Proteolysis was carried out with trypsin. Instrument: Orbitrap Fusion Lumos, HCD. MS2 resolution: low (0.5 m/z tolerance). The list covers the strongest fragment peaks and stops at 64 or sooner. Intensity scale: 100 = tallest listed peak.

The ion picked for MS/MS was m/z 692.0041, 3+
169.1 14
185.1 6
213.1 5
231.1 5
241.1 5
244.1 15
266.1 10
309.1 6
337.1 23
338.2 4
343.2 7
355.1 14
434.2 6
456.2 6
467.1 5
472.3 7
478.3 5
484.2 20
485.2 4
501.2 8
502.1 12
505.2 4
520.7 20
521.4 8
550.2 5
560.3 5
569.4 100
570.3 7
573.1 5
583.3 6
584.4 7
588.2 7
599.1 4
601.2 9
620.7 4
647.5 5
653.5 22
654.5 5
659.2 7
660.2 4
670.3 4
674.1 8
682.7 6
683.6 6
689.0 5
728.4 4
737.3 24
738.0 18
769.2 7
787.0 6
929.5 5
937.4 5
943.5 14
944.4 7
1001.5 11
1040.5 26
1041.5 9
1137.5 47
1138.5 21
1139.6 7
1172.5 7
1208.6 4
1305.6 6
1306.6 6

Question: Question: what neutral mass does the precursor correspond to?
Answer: 2072.990 Da, calculated as (m/z − 1.00728) × 3.

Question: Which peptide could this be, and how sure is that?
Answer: EENEVPAPAPPPEEPSKEK
Match confidence: 99%

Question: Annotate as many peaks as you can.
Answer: 569.4 (y10^2), 1137.5 (y10), 1040.5 (y9), 737.3 (y14^2), 653.5 (y12^2), 1138.5 (y10 13C), 520.7 (y9^2), 484.2 (b4-18), 943.5 (y8), 355.1 (b3-18), 502.1 (b4), 1041.5 (y9 13C), 601.2 (b5), 944.4 (y8 13C), 588.2 (y5), 769.2 (b7), 472.3 (y8^2), 787.0 (y15^2), 1305.6 (y12), 689.0 (y13^2), 241.1 (b2-18), 937.4 (b9), 231.1 (a2), 1208.6 (y11)

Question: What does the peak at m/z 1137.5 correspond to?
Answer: It is y10 at m/z 1137.5: the last 10 residues (PPPEEPSKEK), charge 1+.